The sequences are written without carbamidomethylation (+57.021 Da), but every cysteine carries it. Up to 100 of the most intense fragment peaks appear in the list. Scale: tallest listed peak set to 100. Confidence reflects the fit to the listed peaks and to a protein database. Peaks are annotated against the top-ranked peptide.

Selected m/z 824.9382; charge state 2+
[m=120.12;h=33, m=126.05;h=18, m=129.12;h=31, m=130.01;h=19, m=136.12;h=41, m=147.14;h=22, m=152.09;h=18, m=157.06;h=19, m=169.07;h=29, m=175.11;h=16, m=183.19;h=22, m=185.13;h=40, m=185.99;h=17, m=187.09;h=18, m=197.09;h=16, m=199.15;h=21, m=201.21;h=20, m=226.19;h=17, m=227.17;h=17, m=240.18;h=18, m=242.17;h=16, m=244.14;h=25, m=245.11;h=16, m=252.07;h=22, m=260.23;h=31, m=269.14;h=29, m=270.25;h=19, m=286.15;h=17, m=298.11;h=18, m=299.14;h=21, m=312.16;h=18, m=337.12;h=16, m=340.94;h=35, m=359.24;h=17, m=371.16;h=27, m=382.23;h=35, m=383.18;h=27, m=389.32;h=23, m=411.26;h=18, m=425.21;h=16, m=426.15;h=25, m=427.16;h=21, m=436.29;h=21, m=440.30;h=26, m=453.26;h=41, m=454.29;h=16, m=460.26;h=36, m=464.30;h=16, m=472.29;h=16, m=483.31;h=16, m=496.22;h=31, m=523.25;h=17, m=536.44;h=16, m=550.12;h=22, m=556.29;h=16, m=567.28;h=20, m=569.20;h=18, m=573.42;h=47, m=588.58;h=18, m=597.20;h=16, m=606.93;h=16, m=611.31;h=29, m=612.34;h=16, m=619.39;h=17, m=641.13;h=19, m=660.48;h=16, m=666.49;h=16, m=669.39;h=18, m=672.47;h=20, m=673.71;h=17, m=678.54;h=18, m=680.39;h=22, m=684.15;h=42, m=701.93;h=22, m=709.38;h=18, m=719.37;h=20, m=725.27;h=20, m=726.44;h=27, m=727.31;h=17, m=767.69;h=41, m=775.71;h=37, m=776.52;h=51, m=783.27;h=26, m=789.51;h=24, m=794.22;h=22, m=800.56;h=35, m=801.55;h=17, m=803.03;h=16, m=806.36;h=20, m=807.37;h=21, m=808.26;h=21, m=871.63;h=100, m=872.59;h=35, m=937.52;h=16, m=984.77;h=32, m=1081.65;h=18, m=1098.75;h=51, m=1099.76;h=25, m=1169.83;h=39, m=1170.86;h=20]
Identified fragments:
147.14 → y1
260.23 → y2
389.32 → y3
460.26 → y4
573.42 → y5
672.47 → y6
800.56 → y7
871.63 → y8
436.29 → y8++
984.77 → y9
1098.75 → y10
550.12 → y10++
1169.83 → y11
185.13 → b2
129.12 → y1-H2O
1081.65 → y10-NH3
684.15 → y13-H3PO4++
382.23 → b4-H3PO4
453.26 → b5-H3PO4
567.28 → b6-H3PO4
680.39 → b7-H3PO4
523.25 → a5
775.71 → p-H3PO4++
454.29 → b5-H3PO4 isotope
801.55 → y7 isotope
872.59 → y8 isotope
1099.76 → y10 isotope
1170.86 → y11 isotope
Proposed peptides:
1. LAS[Phospho]QANIAQVLAELK [99%]
Formula: C69H122N19O25P
Share of listed intensity explained: 37%
Precursor neutral mass: 1647.862 Da
Order not shown by the fragments: L1-A2, S3-Q4

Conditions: The biological source of the sample is Homo sapiens. Recorded for this sample: material: fresh frozen brain tissue; clinical group: normal brain. The mass spectrometer used for acquisition was Orbitrap Fusion Lumos. Expect fragment mass errors of up to 0.5 m/z.